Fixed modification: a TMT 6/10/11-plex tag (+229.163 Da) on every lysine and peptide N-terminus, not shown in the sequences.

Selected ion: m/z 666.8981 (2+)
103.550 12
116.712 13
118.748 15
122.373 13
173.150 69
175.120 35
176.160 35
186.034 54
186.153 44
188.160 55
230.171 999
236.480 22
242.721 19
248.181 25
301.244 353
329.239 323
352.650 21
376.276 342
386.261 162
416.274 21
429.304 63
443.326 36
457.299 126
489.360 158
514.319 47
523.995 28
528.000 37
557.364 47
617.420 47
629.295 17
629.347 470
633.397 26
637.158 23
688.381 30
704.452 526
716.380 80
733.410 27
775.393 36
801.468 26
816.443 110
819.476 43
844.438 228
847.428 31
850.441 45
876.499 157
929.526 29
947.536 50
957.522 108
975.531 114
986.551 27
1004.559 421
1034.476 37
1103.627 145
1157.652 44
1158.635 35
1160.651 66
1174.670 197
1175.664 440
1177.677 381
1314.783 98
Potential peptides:
1. VGAGDSQLK, probability 99%
Calculated mass: 1331.7815 Da
Mass error: +0.1 ppm
Bond coverage: 8 of 8
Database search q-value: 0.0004
Order taken from the database: none
Labelled peaks:
230.171 whole tag
301.244 a1
329.239 b1
376.276 y1
386.261 b2
429.304 a3
457.299 b3
489.360 y2
514.319 b4
617.420 y3
629.347 b5
688.381 a6
704.452 y4
716.380 b6
801.468 y5-H2O
816.443 a7
819.476 y5
844.438 b7
876.499 y6
929.526 y7-H2O
947.536 y7
957.522 b8
986.551 y8-H2O
1004.559 y8

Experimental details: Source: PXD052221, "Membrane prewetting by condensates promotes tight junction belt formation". The sample was taken from Canis lupus familiaris. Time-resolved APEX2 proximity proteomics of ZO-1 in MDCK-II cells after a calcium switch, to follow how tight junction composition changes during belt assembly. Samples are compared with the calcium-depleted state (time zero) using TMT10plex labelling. The sample: strain: MDCK-II. Proteolytic enzyme: trypsin. The instrument was Orbitrap Fusion Lumos.